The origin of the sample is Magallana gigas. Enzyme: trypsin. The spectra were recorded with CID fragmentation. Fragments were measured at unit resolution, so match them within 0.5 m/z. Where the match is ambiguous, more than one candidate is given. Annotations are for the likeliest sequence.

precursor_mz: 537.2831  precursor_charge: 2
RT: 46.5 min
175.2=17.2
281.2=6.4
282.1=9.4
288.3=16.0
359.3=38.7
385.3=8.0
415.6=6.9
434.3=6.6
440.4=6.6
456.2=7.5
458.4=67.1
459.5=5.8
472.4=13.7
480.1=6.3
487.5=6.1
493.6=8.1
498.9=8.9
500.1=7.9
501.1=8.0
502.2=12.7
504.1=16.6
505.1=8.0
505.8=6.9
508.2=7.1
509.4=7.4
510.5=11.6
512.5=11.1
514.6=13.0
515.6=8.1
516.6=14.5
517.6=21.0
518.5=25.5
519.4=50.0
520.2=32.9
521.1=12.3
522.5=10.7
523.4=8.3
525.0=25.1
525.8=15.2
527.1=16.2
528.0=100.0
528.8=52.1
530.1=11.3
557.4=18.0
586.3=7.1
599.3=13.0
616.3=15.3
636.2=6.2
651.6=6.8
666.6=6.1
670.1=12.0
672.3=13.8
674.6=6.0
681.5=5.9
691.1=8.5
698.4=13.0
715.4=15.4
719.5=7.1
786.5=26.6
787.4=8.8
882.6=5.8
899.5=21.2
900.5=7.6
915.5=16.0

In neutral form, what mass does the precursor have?
Mass (neutral) 1072.552 Da, computed as (m/z − 1.00728) × 2.

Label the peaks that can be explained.
175.2	y(1)+
359.3	y(3)+
458.4	y(4)+
557.4	y(5)+
786.5	y(7)+
915.5	y(8)+
616.3	b(6)+
715.4	b(7)+
899.5	b(9)+
440.4	y(4)-H2O+
385.3	b(4)-NH3+
599.3	b(6)-NH3+
698.4	b(7)-NH3+
882.6	b(9)-NH3+
288.3	y(2)+ or b(3)+
528.0	prec-H2O++
459.5	y(4)+ isotope
787.4	y(7)+ isotope
900.5	b(9)+ isotope

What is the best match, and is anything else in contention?
SAENDVVAIR
Chance of being right: 0.99
Alternatives: none